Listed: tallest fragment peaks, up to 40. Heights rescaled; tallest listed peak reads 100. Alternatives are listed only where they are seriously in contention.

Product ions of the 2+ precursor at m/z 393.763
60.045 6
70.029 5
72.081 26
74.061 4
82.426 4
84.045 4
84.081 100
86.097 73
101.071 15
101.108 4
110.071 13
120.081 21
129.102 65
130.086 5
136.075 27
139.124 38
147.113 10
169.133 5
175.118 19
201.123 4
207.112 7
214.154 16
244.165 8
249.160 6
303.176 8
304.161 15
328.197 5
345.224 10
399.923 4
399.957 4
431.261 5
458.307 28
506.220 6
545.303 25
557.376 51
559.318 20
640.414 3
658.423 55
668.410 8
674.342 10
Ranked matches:
1) KTVLLGR (confidence 0.99)
Modifications: none
Formula: C35H67N11O9
Calculated monoisotopic mass: 785.5123 Da
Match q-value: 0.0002
Species: Schistosoma mansoni
Precursor neutral mass: 785.511 Da
Order taken from the database: L5-G6
Interpreted peaks: 175.118 is y1, 345.224 is y3, 458.307 is y4, 557.376 is y5, 658.423 is y6, 328.197 is y3-NH3, 640.414 is y6-H2O, 101.108 is a1, 72.081 is V immonium, 74.061 is T immonium, 84.081 is K-NH3 immonium, 86.097 is L/I immonium

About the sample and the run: The sample analysed here came from Schistosoma mansoni. The sample: material: esophageal fragment of adult worm; time: adult, 45 days after mouse infection. The proteins underwent trypsin digestion. Data were collected on Q Exactive HF.